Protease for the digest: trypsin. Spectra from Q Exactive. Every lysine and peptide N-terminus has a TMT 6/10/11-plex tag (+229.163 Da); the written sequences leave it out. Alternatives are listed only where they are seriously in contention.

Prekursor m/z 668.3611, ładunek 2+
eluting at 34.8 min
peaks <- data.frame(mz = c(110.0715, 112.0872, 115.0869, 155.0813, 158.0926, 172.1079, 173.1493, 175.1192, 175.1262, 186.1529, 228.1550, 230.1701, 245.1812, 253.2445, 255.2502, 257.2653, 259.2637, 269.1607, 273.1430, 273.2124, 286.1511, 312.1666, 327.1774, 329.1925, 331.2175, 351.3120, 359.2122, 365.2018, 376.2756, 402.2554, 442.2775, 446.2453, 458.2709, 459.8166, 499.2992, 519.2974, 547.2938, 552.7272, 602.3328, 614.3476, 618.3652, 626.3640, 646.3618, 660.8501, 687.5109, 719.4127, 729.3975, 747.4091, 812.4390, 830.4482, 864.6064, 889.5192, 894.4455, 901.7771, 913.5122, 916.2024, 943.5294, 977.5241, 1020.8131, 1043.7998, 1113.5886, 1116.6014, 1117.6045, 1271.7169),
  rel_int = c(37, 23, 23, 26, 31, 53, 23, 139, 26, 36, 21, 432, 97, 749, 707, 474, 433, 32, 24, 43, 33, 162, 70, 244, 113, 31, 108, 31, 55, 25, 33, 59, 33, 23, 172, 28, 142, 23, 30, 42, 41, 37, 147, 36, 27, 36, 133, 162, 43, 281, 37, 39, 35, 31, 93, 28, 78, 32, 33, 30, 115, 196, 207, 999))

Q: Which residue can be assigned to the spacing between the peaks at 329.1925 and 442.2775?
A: The separation is 113.0850, consistent with leucine or isoleucine (L/I) at residue mass 113.0841.

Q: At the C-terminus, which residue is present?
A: Residue: arginine (R).

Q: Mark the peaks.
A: y(1) = 175.1192; y(3) = 329.1925; y(4) = 442.2775; b(1) = 359.2122; b(2) = 446.2453; b(3) = 547.2938; b(4) = 646.3618; b(5) = 747.4091; b(6) = 894.4455; y(1)-NH3 = 158.0926; y(3)-NH3 = 312.1666; y(6)-CH4SO = 626.3640; y(9)-CH4SO = 913.5122; b(5)-H2O = 729.3975; b(6)-CH4SO = 830.4482; b(7)-CH4SO = 943.5294; a(1) = 331.2175; a(3) = 519.2974; a(4) = 618.3652; a(5) = 719.4127; R-NH3 immonium = 112.0872; intact tag = 230.1701

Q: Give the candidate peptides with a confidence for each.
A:
  ESTVTM[+15.9949]IPGR (99%)

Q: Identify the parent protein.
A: CXXC motif containing zinc binding protein (KIW84_060542, A0A9D4VZY3, Pisum sativum), residues 77 to 86.

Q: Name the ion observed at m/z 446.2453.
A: m/z 446.2453 is assigned as b(2), that is, the first 2 residues (ES), charge 1+.

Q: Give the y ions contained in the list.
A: y1, y3 and y4.